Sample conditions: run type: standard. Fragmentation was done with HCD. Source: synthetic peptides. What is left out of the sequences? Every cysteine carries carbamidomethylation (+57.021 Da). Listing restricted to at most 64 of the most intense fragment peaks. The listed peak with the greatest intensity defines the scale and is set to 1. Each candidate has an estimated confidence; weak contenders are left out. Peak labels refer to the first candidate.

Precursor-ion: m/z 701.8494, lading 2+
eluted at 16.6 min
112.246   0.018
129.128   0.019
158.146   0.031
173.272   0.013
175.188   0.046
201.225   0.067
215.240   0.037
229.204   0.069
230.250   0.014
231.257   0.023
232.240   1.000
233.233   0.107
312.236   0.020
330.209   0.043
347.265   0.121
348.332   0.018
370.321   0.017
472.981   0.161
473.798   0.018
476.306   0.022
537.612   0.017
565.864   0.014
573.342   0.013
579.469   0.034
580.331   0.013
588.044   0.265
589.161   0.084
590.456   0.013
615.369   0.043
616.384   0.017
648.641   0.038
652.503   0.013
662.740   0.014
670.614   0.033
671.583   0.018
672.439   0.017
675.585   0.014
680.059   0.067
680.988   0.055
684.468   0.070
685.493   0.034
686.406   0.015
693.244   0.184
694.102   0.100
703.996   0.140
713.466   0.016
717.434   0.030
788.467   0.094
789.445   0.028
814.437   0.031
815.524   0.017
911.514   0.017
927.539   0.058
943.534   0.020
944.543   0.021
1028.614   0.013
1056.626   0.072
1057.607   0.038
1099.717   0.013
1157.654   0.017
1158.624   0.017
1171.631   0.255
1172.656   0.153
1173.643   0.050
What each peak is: nothing assigned
Best hit: VETERAQLEDGR
Confidence in the match: 60%
Competing matches: other (40%)